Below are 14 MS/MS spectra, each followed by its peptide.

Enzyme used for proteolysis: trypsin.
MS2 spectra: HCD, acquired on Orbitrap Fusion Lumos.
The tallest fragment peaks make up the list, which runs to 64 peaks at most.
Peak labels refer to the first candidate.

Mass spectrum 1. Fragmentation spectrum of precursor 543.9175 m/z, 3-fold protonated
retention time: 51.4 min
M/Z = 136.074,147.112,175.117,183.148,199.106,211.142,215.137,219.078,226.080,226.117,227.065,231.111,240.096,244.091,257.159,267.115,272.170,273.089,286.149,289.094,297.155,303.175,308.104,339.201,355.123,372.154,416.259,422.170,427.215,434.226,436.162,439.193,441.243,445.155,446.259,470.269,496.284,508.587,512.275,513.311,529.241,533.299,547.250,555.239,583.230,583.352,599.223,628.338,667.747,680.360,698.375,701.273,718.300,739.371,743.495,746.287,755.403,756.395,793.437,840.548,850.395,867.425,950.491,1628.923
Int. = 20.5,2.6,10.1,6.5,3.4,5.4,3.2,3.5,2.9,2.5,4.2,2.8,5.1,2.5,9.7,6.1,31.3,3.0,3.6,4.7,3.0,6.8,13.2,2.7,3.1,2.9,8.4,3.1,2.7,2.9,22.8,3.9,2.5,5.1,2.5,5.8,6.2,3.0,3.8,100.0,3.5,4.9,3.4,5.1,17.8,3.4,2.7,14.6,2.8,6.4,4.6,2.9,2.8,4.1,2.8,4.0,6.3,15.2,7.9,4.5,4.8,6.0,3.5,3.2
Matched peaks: y1 175.12, y2 303.18, y3 416.26, y4 513.31, y4^2 257.16, y5 628.34, y6 756.40, b2 308.10, b3 436.16, b4 583.23, b5 746.29, y2-NH3 286.15, y4-NH3 496.28, y6-NH3 739.37, y7-NH3 867.43, a4 555.24, a5 718.30, int. PL-CO 183.15, int. PL 211.14, int. QD 244.09, int. C(cam)Q 289.09, int. PLQ 339.20, int. QFY 439.19, int. C(cam)QFY 599.22, Imm-Y 136.07
Ranking:
1. FC(cam)QFYQQDPLQR	high, 99%

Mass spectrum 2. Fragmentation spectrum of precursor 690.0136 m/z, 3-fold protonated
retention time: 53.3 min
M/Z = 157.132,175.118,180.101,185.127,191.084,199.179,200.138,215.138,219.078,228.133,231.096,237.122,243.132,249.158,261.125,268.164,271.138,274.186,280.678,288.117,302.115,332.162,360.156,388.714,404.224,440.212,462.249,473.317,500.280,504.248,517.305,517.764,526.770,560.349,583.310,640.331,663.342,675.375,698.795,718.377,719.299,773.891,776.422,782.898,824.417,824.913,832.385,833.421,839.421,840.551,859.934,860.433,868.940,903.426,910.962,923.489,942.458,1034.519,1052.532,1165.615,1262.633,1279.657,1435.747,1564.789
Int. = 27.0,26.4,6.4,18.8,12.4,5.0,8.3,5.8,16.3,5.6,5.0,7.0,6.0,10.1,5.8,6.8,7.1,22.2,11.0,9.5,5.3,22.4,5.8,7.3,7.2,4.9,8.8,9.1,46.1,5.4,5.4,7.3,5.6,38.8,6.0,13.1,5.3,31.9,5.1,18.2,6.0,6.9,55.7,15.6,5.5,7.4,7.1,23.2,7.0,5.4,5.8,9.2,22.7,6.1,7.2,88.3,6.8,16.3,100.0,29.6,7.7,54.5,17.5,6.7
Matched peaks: y1 175.12, y4 473.32, y5 560.35, y5^2 280.68, y6 675.38, y7 776.42, y7^2 388.71, y8 923.49, y8^2 462.25, y9 1052.53, y9^2 526.77, y10 1165.62, y10^2 583.31, y11 1279.66, y11^2 640.33, y13 1435.75, y13^2 718.38, y14 1564.79, y14^2 782.90, y15^2 833.42, y16^2 868.94, y17^2 942.46, b2 185.13, b3 332.16, b5 504.25, b9 903.43, y3-NH3^2 200.14, y9-H2O 1034.52, y9-H2O^2 517.76, y11-NH3 1262.63, y14-H2O^2 773.89, y15-H2O^2 824.42, y15-NH3^2 824.91, y16-H2O^2 859.93, y16-NH3^2 860.43, b3-CH4SO 268.16, b9-CH4SO 839.42, a2 157.13, int. M(ox)A-CO 191.08, int. IE-CO 215.14, int. M(ox)A 219.08, int. NI 228.13, int. TE 231.10, int. IE 243.13, int. LM(ox) 261.13, int. GVN 271.14, int. TEG 288.12
Ranking:
1. ALM(ox)ATEGVNIEFTDSGIKR	high, 99%

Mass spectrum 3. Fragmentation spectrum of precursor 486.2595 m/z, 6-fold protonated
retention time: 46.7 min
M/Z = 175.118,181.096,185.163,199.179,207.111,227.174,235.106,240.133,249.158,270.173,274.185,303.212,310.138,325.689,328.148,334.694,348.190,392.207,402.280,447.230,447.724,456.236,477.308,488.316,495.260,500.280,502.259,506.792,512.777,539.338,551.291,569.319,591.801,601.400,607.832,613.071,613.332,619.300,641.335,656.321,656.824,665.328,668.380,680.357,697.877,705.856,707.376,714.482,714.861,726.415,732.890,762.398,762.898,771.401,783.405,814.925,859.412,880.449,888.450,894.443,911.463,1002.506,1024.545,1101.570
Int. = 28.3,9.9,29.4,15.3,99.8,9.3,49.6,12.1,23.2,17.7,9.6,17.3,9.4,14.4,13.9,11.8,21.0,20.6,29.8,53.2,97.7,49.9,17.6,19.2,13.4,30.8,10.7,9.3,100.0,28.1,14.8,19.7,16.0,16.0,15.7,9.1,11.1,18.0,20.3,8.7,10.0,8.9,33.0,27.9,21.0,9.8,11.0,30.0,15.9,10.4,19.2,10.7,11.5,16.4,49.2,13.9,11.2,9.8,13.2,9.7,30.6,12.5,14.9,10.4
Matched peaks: y1 175.12, y2 303.21, y3 402.28, y4 539.34, y4^2 270.17, y5 668.38, y5^2 334.69, y6 783.41, y6^2 392.21, y7 911.46, y7^2 456.24, y8 1024.55, y8^2 512.78, y9^2 569.32, y12^2 732.89, y15^2 880.45, b2 235.11, b3 348.19, b17^2 888.45, y5-H2O^2 325.69, y7-NH3 894.44, y7-H2O^2 447.23, y7-NH3^2 447.72, b16-H2O^2 814.93, a2 207.11, int. LI-CO 199.18, int. LI 227.17, int. PTE-H2O 310.14, int. PTE 328.15
Ranking:
1. AYIVSQGHLIAHGTPTEILQDEHVKR	high, 99%

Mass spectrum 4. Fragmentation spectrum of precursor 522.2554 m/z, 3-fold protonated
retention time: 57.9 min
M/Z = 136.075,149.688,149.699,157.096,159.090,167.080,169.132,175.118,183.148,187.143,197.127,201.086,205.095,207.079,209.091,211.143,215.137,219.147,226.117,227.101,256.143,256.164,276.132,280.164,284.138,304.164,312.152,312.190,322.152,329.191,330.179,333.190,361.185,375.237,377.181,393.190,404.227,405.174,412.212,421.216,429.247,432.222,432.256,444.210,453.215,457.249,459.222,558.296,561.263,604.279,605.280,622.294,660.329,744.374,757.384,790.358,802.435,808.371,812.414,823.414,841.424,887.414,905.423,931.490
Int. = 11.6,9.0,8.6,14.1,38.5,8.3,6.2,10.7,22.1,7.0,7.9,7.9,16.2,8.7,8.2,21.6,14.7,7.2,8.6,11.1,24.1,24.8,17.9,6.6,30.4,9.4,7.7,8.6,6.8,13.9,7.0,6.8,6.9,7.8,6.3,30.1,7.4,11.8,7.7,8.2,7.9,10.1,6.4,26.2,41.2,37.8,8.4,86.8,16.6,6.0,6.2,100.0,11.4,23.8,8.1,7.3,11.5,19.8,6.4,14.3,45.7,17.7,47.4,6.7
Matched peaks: y1 175.12, y2 322.15, y3 393.19, y5 622.29, y6 808.37, y7 905.42, y7^2 453.22, b2 157.10, b3 256.16, b7 660.33, b8 757.38, y3-CH4SO 329.19, y4-CH4SO 457.25, y5-CH4SO 558.30, y5-H2O 604.28, y6-CH4SO 744.37, y6-H2O 790.36, y7-CH4SO 841.42, y7-H2O 887.41, y7-CH4SO^2 421.22, y7-H2O^2 444.21, int. FGA 276.13, int. GVF 304.16, int. GVFG 361.19, int. FGAE 405.17, Imm-W 159.09
Ranking:
1. VGVFGAEPWTQAM(ox)R	high, 99%

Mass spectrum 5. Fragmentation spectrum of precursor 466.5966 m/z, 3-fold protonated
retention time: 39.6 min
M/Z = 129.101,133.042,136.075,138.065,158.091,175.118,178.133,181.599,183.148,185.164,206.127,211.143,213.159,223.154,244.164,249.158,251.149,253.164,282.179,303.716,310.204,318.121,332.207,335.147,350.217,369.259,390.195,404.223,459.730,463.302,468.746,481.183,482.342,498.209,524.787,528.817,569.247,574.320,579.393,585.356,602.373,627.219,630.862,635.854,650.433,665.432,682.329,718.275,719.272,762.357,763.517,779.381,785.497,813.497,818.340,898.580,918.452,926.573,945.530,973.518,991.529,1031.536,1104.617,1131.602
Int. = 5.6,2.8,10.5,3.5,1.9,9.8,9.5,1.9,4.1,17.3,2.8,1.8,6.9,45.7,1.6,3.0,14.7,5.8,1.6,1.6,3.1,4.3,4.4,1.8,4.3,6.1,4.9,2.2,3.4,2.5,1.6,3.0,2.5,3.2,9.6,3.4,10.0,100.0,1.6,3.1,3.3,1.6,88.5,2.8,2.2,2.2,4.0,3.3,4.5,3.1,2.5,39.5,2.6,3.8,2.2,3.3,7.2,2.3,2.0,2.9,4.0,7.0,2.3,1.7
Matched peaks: y1 175.12, y2 335.15, y3 498.21, y4 569.25, y5 682.33, y6 779.38, y6^2 390.20, y8^2 524.79, y9^2 574.32, y10^2 630.86, b2 251.15, b3 350.22, b4 463.30, b5^2 310.20, y1-NH3 158.09, y2-NH3 318.12, y3-NH3 481.18, y6-NH3 762.36, y7-NH3 918.45, y7-NH3^2 459.73, y8-NH3 1031.54, b3-H2O 332.21, b5-NH3 602.37, a2 223.15, int. PL-CO 183.15, int. IV-CO 185.16, int. PL 211.14, int. IV 213.16, int. PLA 282.18, int. VIR 369.26, int. IVIR 482.34, Imm-C(cam) 133.04, Imm-Y 136.08
Ranking:
1. HIVIRPLAYC(cam)R	high, 99%

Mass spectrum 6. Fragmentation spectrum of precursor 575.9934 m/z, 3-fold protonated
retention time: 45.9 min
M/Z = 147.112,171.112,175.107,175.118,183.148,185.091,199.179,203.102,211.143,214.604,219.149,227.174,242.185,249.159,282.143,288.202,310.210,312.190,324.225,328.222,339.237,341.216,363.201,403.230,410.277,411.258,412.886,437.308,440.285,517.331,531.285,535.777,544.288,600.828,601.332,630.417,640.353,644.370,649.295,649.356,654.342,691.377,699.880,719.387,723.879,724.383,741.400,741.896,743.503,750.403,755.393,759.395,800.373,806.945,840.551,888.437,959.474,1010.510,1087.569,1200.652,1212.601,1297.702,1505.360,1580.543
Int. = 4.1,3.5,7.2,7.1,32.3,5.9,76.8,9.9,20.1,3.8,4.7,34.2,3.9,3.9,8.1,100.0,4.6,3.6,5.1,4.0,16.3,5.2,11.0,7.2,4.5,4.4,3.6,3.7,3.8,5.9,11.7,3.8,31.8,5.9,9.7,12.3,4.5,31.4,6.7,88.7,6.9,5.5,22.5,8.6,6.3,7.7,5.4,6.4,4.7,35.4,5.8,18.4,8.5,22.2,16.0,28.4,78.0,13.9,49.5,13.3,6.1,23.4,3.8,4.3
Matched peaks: y1 175.12, y2 288.20, y3 403.23, y4 531.29, y5 644.37, y6 759.40, y7 888.44, y8 959.47, y9 1087.57, y9^2 544.29, y10 1200.65, y10^2 600.83, y11 1297.70, y11^2 649.36, y12^2 699.88, y13^2 750.40, y14^2 806.95, b2 227.17, b3 328.22, y9-NH3^2 535.78, y11-H2O^2 640.35, y13-H2O^2 741.40, y13-NH3^2 741.90, b3-H2O 310.21, b4-H2O 411.26, a2 199.18, int. TT-CO 175.11, int. PI-CO 183.15, int. TT-H2O 185.09, int. TT 203.10, int. PI 211.14, int. IK 242.19, int. TPI 312.19, int. PIK 339.24, int. PIKA 410.28, int. TPIK 440.29, int. PIKAED 654.34
Ranking:
1. ILTTPIKAEDLQDIR	high, 99%

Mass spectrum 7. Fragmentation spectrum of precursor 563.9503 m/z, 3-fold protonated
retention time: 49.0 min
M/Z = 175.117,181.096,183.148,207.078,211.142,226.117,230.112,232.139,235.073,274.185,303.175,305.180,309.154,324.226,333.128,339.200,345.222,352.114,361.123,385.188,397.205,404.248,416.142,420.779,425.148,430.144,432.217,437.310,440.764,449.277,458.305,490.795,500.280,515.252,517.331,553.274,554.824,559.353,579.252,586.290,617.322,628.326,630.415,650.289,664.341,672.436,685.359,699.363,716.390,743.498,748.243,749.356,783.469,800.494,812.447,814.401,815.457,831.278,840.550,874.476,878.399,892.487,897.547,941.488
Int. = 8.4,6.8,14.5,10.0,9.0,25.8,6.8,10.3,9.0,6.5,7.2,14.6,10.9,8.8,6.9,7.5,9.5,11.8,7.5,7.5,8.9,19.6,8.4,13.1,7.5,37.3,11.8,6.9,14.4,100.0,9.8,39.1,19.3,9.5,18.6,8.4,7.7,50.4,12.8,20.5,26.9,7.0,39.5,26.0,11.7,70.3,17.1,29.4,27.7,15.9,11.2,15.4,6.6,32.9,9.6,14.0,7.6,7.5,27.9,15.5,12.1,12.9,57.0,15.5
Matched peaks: y1 175.12, y2 232.14, y3 303.18, y4 432.22, y5 579.25, y6 650.29, y7 749.36, y8 878.40, b6 628.33, b7 699.36, b8 812.45, b9 941.49, y5-CH4SO 515.25, y6-CH4SO 586.29, y7-CH4SO 685.36, y8-CH4SO 814.40
Ranking:
1. SSKPDLAIEVAM(ox)EAGR	high, 99%

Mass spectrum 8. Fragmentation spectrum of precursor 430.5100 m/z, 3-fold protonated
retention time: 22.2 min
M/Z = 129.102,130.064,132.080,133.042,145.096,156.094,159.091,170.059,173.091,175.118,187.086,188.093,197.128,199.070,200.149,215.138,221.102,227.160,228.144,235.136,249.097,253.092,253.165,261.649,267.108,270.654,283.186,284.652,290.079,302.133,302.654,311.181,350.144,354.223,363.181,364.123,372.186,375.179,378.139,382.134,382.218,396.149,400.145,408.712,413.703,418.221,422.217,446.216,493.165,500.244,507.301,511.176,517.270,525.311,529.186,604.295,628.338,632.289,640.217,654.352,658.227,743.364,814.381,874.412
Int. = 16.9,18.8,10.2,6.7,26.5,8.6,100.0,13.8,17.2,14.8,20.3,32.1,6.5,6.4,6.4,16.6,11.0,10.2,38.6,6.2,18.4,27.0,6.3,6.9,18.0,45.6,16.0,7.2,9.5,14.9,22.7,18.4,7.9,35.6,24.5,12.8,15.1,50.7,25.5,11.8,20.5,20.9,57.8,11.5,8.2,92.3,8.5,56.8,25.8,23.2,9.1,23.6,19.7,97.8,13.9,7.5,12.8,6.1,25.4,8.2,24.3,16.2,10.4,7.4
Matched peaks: y3 400.15, y4 529.19, y5 658.23, b2 228.14, b3 375.18, b3^2 188.09, b4 446.22, b5 632.29, y3-H2O 382.13, y4-H2O 511.18, y5-H2O 640.22, b3-CH4SO 311.18, b4-CH4SO 382.22, a2 200.15, a4 418.22, a5 604.30, int. EEH-H2O 378.14, int. EEH 396.15, Imm-W 159.09
Ranking:
1. RAM(ox)AWEEHDE	high, 99%

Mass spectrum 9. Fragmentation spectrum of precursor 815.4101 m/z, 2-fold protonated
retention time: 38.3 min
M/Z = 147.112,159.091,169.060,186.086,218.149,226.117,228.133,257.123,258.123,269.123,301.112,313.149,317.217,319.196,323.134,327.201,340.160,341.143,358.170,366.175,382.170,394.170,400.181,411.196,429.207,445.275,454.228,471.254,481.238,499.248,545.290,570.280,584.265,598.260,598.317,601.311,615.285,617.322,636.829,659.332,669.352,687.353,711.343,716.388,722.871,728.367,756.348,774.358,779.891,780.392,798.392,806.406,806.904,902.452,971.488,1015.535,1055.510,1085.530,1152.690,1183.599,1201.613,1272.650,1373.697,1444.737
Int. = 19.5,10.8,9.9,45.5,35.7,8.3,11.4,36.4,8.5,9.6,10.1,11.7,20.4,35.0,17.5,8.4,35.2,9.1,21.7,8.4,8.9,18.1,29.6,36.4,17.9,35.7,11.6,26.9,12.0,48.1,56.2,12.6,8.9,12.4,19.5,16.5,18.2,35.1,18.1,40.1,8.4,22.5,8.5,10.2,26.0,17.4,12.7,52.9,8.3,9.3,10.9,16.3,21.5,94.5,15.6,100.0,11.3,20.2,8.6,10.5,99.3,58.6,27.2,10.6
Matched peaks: y1 147.11, y2 218.15, y3 319.20, y5 545.29, y6 659.33, y7 774.36, y8 902.45, y9 1015.54, y10 1201.61, y10^2 601.31, y11 1272.65, y11^2 636.83, y12 1373.70, y12^2 687.35, y13 1444.74, y13^2 722.87, y14^2 779.89, b2 186.09, b3 257.12, b4 358.17, b5 429.21, b6 615.29, b7 728.37, b9 971.49, b10 1085.53, y7-H2O 756.35, y10-H2O 1183.60, b2-NH3 169.06, b4-H2O 340.16, b4-NH3 341.14, b5-H2O 411.20, b6-NH3 598.26, b7-NH3 711.34, p-H2O^2 806.41, p-NH3^2 806.90, int. AW 258.12, int. LKDN 471.25, Imm-W 159.09, y14^2 iso1 780.39
Ranking:
1. ANATAWLKDNPETAK	high, 99%

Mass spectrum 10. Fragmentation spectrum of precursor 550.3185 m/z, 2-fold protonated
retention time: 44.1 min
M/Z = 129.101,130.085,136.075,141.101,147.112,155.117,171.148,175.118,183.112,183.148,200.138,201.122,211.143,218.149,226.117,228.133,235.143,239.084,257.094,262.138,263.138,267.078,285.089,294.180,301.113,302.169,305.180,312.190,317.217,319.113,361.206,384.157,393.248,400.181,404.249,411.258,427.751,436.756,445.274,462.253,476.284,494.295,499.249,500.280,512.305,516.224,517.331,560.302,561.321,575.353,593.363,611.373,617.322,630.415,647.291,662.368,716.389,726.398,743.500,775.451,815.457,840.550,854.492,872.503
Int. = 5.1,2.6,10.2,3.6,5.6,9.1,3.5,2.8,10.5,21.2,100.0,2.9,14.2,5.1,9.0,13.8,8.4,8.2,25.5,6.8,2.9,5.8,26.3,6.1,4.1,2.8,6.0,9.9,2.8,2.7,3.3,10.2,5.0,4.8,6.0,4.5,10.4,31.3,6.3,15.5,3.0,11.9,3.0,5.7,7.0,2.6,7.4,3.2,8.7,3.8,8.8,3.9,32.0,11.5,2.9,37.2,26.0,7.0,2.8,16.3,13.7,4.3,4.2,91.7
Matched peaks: y1 147.11, y2 262.14, y3 361.21, y4 462.25, y5 561.32, y6 662.37, y7 775.45, y8 872.50, y8^2 436.76, b2 228.13, y1-H2O 129.10, y1-NH3 130.09, y8-H2O 854.49, y8-H2O^2 427.75, a2 200.14, int. TV-H2O 183.11, int. IP-CO 183.15, int. TV 201.12, int. IP 211.14, int. PLT-H2O 294.18, int. TVT 302.17, int. PLT 312.19, int. PLTV 411.26, int. PLTVT 512.31, int. PLTVTV 611.37
Ranking:
1. NIPLTVTVDK	high, 99%

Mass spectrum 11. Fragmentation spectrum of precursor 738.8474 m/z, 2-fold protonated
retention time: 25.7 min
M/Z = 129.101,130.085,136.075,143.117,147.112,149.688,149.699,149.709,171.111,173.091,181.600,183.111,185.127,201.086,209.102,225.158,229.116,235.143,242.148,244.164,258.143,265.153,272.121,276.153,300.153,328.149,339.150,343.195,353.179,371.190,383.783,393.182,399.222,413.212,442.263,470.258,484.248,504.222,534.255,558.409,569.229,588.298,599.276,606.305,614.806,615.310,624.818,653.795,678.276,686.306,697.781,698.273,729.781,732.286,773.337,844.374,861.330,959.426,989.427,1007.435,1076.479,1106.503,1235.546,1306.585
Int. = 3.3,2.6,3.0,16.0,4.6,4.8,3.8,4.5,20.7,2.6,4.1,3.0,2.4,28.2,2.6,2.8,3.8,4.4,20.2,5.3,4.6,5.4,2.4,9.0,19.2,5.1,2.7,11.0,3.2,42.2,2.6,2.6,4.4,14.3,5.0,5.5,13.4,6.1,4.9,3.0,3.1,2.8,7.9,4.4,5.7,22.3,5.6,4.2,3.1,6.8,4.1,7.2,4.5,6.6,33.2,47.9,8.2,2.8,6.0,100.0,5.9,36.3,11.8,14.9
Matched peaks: y1 147.11, y2 276.15, y3 413.21, y4 484.25, y5 599.28, y6 686.31, y7 773.34, y8 844.37, y9 1007.44, y9^2 504.22, y10 1106.50, y11 1235.55, y12 1306.59, y12^2 653.80, b2 171.11, b3 242.15, b4 371.19, b5 470.26, y1-H2O 129.10, y1-NH3 130.09, y2-H2O 258.14, y9-H2O 989.43, b4-H2O 353.18, b6-H2O 615.31, a2 143.12, a4 343.20, a5 442.26, int. AE-CO 173.09, int. AE 201.09, int. AH 209.10, int. EV 229.12, int. VAE 300.15, int. VAEV 399.22, Imm-Y 136.08
Ranking:
1. AVAEVYASSDAHEK	high, 99%

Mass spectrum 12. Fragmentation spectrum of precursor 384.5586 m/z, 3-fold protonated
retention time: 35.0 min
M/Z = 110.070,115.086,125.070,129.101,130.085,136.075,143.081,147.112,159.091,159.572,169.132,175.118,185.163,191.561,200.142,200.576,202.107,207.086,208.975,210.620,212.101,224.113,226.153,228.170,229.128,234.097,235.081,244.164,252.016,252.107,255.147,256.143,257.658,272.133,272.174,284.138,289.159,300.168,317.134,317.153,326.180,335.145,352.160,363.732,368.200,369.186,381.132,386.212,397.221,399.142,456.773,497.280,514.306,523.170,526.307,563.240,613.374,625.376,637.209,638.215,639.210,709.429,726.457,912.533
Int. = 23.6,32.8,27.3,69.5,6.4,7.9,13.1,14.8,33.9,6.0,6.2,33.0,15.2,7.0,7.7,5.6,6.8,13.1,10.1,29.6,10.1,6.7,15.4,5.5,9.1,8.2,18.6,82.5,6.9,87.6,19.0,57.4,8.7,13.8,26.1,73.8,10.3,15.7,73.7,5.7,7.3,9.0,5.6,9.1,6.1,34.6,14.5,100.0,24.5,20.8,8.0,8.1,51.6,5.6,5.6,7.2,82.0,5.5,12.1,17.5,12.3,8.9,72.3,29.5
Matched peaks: y1 175.12, y2 289.16, y3 386.21, y4 514.31, y4^2 257.66, y5 613.37, y6 726.46, y6^2 363.73, y7 912.53, y7^2 456.77, b2 143.08, y2-NH3 272.13, y3-H2O 368.20, y3-NH3 369.19, y4-NH3 497.28, y6-NH3 709.43, b2-H2O 125.07, a2 115.09, int. PWL 397.22, Imm-W 159.09
Ranking:
1. AAPWLVKPNR	high, 99%

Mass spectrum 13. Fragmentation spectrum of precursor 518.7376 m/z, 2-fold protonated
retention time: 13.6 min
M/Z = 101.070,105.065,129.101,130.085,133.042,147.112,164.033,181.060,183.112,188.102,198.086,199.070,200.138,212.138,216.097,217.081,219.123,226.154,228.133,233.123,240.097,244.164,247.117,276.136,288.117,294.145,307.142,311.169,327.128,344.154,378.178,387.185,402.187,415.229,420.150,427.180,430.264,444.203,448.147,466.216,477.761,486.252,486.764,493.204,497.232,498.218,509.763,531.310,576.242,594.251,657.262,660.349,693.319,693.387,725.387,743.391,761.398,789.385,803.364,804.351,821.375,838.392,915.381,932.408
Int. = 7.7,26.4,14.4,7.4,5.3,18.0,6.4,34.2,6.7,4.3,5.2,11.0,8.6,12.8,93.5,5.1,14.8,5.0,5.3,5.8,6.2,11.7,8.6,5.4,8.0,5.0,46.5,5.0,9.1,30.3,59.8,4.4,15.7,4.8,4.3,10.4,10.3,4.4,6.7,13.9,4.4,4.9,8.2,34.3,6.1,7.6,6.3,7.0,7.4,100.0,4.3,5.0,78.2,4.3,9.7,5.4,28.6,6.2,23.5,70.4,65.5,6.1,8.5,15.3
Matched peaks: y1 147.11, y2 307.14, y3 378.18, y4 493.20, y5 594.25, y6 693.32, y7 821.38, b2 216.10, b3 344.15, y1-H2O 129.10, y1-NH3 130.09, y5-H2O 576.24, y7-H2O 803.36, y7-NH3 804.35, y7-H2O^2 402.19, y8-NH3 932.41, y8-H2O^2 466.22, b2-H2O 198.09, b2-NH3 199.07, b3-NH3 327.13, a2 188.10, int. QV-CO 200.14, int. TD 217.08, int. QV 228.13, int. TDA 288.12, int. VTDA 387.19, int. QVTD 444.20, int. TDAC(cam) 448.15, Imm-Q 101.07, Imm-C(cam) 133.04
Ranking:
1. SQQVTDAC(cam)K	high, 99%

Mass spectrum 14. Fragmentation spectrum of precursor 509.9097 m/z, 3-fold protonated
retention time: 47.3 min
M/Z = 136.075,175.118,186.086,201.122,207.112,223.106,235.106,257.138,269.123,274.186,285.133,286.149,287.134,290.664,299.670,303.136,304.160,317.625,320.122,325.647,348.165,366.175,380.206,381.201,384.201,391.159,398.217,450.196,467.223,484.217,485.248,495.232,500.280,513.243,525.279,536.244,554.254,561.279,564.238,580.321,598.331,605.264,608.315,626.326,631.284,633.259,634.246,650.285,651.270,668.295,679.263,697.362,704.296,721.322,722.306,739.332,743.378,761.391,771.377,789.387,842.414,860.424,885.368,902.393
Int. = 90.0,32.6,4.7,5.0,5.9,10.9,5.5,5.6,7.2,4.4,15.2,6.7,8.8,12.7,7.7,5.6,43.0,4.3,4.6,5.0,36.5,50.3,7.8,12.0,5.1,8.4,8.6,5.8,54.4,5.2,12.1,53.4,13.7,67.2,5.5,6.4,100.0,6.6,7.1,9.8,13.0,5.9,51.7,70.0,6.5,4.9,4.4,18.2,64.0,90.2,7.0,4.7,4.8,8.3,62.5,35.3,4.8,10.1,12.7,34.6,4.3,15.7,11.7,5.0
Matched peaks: y1 175.12, y2 304.16, y3 467.22, y4 554.25, y5 668.30, y6 739.33, y7 902.39, b3 366.18, b4 513.24, b5 626.33, b6 789.39, b7 860.42, y2-H2O 286.15, y2-NH3 287.13, y3-NH3 450.20, y4-H2O 536.24, y5-H2O 650.29, y5-NH3 651.27, y5-H2O^2 325.65, y6-H2O 721.32, y6-NH3 722.31, y7-NH3 885.37, b3-H2O 348.17, b4-H2O 495.23, b5-H2O 608.32, b6-H2O 771.38, b7-H2O 842.41, a2 201.12, a4 485.25, a5 598.33, a6 761.39, int. AN 186.09, int. YA-CO 207.11, int. YA 235.11, int. HF-CO 257.14, int. HF 285.13, int. VHF 384.20, int. HFL 398.22, int. HFLY 561.28, Imm-Y 136.08
Ranking:
1. EVHFLYANSYER	high, 99%